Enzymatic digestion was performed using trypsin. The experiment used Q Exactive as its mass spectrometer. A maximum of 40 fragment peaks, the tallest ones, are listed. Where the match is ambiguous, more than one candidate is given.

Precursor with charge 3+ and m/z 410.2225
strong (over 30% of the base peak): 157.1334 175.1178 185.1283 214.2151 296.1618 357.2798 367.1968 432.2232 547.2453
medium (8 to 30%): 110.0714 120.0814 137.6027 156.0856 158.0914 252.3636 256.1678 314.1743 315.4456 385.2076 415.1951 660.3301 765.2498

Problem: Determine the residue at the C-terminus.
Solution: Arginine, symbol R.

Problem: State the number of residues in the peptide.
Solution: 11 amino acid residues.

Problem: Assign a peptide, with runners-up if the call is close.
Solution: EALALALDQER
Est. probability: 99%
Alternatives: -

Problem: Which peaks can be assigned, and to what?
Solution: 157.1334 (internal AL-CO), 158.0914 (y1-NH3), 175.1178 (y1), 185.1283 (internal AL), 296.1618 (b3-H2O), 314.1743 (b3), 367.1968 (b4-H2O), 385.2076 (b4), 415.1951 (y3-NH3), 432.2232 (y3), 547.2453 (y4), 660.3301 (y5)

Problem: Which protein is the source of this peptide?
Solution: Bacterioferritin BfrB (bfrB, P9WNE5), residues 90 to 100.

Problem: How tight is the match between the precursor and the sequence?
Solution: By calculation the m/z is 410.2226, which means an error of -0.2 ppm.